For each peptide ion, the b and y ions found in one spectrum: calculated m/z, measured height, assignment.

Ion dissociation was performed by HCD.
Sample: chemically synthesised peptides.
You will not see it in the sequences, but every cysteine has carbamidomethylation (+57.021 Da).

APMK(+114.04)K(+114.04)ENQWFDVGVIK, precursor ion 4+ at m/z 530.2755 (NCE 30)
147.113: 260 "y1"
169.097: 130 "b2"
208.647: 20 "y4²⁺"
258.181: 50 "y5²⁺"
260.197: 380 "y2"
300.138: 30 "b3"
359.265: 60 "y3"
416.287: 899 "y4"
447.884: 20 "b9³⁺"
457.232: 30 "b6²⁺"
514.253: 90 "b7²⁺"
515.355: 460 "y5"
542.276: 80 "b4"
578.282: 310 "b8²⁺"
587.279: 50 "b13³⁺"
630.382: 999 "y6"
671.322: 300 "b9²⁺"
683.019: 30 "y15³⁺"
744.856: 50 "b10²⁺"
777.451: 519 "y7"
784.413: 40 "b5"
802.370: 260 "b11²⁺"
913.456: 60 "b6"
963.530: 60 "y8"
1027.499: 30 "b7"
1155.557: 50 "b8"

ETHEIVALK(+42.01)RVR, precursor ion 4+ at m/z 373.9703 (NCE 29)
175.119: 60 "y1"
274.187: 10 "y2"
300.701: 40 "y4²⁺"
357.243: 190 "y5²⁺"
368.156: 20 "b3"
392.761: 999 "y6²⁺"
421.595: 30 "y10³⁺"
442.295: 230 "y7²⁺"
455.277: 10 "y11³⁺"
497.199: 30 "b4"
498.837: 20 "y8²⁺"
563.359: 50 "y9²⁺"

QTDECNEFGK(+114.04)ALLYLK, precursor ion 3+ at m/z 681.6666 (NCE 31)
147.113: 450 "y1"
230.114: 90 "b2"
260.197: 470 "y2"
325.218: 20 "y5²⁺"
345.140: 20 "b3"
423.260: 579 "y3"
474.183: 100 "b4"
481.805: 270 "y7²⁺"
510.316: 330 "y8²⁺"
536.344: 509 "y4"
583.850: 330 "y9²⁺"
634.214: 50 "b5"
648.372: 80 "y10²⁺"
649.428: 500 "y5"
705.393: 120 "y11²⁺"
720.465: 999 "y6"
748.257: 50 "b6"
785.408: 230 "y12²⁺"
849.930: 70 "y13²⁺"
877.299: 70 "b7"
907.443: 100 "y14²⁺"
957.967: 50 "y15²⁺"
962.603: 130 "y7"
1019.625: 579 "y8"
1081.389: 70 "b9"
1166.693: 260 "y9"
1295.736: 60 "y10"
1409.779: 20 "y11"

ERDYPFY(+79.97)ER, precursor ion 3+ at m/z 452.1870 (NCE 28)
175.119: 110 "y1"
286.151: 40 "b2"
304.162: 130 "y2"
331.151: 60 "b5²⁺"
396.160: 300 "y5²⁺"
401.178: 330 "b3"
547.191: 809 "y3"
564.241: 999 "b4"
694.260: 649 "y4"
791.312: 140 "y5"
808.362: 50 "b6"

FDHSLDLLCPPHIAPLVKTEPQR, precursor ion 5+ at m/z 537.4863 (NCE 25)
175.119: 10 "y1"
300.642: 10 "b5²⁺"
356.545: 10 "y9³⁺"
358.156: 180 "b6²⁺"
379.711: 30 "y6²⁺"
400.162: 20 "b3"
400.230: 60 "y3"
414.698: 60 "b7²⁺"
463.605: 40 "y12³⁺"
471.240: 50 "b8²⁺"
487.194: 30 "b4"
495.956: 100 "y13³⁺"
528.307: 799 "y14³⁺"
529.273: 20 "y4"
534.314: 50 "y9²⁺"
569.833: 30 "y10²⁺"
581.651: 999 "y15³⁺"
600.278: 40 "b5"
619.345: 370 "y16³⁺"
626.375: 20 "y11²⁺"
630.321: 110 "y5"
657.040: 170 "y17³⁺"
694.904: 40 "y12²⁺"
695.382: 120 "y18³⁺"
715.305: 330 "b6"
743.430: 110 "y13²⁺"
758.416: 40 "y6"
791.957: 330 "y14²⁺"
828.389: 310 "b7"
871.972: 30 "y15²⁺"
941.473: 60 "b8"

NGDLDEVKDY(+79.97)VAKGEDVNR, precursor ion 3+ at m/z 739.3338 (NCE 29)
172.072: 250 "b2"
175.119: 80 "y1"
287.099: 480 "b3"
388.230: 310 "y3"
409.212: 150 "y7²⁺"
444.730: 90 "y8²⁺"
503.257: 80 "y4"
615.240: 80 "b10²⁺"
615.779: 390 "y10²⁺"
632.300: 70 "y5"
673.293: 130 "y11²⁺"
689.321: 999 "y6"
737.340: 509 "y12²⁺"
786.875: 120 "y13²⁺"
817.416: 300 "y7"
851.396: 340 "y14²⁺"
888.453: 250 "y8"
908.909: 639 "y15²⁺"
914.885: 90 "b16²⁺"
965.451: 460 "y16²⁺"
986.443: 90 "b9"
1022.965: 250 "y17²⁺"
1051.475: 100 "y18²⁺"
1328.541: 140 "b11"
1399.578: 180 "b12"